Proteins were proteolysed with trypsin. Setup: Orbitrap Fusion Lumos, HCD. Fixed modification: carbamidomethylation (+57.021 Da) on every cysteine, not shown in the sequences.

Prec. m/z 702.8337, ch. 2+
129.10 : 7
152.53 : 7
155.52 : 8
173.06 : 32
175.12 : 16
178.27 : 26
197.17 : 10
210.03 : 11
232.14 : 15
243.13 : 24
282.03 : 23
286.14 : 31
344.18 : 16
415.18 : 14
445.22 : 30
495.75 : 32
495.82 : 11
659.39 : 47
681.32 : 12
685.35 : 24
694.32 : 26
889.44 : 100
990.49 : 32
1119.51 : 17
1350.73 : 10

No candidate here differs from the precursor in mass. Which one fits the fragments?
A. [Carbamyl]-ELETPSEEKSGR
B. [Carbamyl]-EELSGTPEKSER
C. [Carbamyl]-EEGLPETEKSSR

[Carbamyl]-ELETPSEEKSGR (A).

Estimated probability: 0.90
Fragment assignments: y(1) (175.12), y(2) (232.14), y(8) (889.44), y(8)^2 (445.22), y(9) (990.49), y(9)^2 (495.75), b(1) (173.06), b(2) (286.14), b(3) (415.18), precursor-17^2 (694.32), int. LE (243.13), int. LET (344.18)